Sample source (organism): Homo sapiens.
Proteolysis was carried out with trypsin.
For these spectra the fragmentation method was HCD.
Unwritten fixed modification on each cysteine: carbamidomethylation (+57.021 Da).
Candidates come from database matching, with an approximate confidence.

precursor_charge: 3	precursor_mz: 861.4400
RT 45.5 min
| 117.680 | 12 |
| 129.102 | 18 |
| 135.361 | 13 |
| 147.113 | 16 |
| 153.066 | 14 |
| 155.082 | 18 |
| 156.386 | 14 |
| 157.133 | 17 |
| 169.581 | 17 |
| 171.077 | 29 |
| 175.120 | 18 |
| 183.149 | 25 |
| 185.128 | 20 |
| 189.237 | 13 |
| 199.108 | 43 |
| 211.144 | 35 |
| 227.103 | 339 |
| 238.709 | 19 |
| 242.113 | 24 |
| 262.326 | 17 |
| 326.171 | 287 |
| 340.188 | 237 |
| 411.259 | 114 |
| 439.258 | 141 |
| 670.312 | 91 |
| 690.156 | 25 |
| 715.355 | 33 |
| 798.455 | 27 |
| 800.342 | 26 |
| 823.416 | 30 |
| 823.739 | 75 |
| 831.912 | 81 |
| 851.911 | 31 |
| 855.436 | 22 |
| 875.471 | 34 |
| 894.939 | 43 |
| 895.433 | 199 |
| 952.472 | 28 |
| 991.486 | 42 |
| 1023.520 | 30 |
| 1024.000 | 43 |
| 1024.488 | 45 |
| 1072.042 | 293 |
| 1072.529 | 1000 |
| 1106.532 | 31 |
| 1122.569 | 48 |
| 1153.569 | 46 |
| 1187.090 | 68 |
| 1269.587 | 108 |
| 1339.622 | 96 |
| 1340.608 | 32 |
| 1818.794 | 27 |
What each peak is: int(PG) 155.082; y1 175.120; a2 183.149; int(PE-CO) 199.108; b2 211.144; int(PE) 227.103; int(PGS) 242.113; int(PEV) 326.171; b3 340.188; a4 411.259; b4 439.258; y23³⁺ 823.739; prec-H2O³⁺ 855.436; y16²⁺ 895.433; y9 991.486; y19²⁺ 1024.000; y20²⁺ 1072.529; y10 1106.532; y11 1269.587
Proposed peptide: IPEVPGSLPASHKYDLSDMQ(deam)AVAR (confidence 0.90)
Modified residues: deamidation on Q20 | Calculated monoisotopic mass: 2581.2846 Da | Precursor mass error: +5.2 ppm | Bonds covered: 10 of 23 | Protein match: Beta-1,3-galactosyl-O-glycosyl-glycoprotein beta-1,6-N-acetylglucosaminyltransferase (GCNT1, Q02742) | Protein positions: 329-352 | Taxon: Homo sapiens | Residues the ladder does not order: G6-L8, P9-K13, L16-A23